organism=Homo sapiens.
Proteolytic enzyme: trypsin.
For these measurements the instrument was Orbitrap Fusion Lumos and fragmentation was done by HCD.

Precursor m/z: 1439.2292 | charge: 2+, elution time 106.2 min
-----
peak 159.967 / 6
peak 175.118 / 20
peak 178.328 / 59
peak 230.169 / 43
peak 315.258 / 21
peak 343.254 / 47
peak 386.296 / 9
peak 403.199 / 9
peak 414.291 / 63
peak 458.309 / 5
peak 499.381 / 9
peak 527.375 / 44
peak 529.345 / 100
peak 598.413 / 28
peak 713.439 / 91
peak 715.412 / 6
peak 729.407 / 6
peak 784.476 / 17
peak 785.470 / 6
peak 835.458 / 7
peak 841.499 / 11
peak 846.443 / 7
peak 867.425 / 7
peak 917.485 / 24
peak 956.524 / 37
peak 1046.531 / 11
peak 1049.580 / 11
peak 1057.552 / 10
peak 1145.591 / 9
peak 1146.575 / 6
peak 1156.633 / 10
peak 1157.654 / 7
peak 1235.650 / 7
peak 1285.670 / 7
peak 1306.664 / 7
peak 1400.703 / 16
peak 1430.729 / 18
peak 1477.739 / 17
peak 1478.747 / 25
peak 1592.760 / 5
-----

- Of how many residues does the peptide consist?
  26 amino acid residues.

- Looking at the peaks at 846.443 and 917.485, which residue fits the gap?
  Spacing 71.042 -> alanine (A), residue mass 71.037.

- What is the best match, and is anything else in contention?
  #1 [TMT6plex]-LALADAGDTVEDANFVEAMADAGILR, probability 0.99

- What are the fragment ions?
  y1 175.118; y4 458.309; y5 529.345; y7 715.412; y8 846.443; y9 917.485; y10 1046.531; y11 1145.591; y14 1477.739; y15 1592.760; b1 343.254; b2 414.291; b3 527.375; b4 598.413; b5 713.439; b6 784.476; b7 841.499; b8 956.524; b10 1156.633; b11 1285.670; b12 1400.703; a1 315.258; a2 386.296; a3 499.381; precursor-NH3++ 1430.729; intact tag 230.169; y14 M+1 1478.747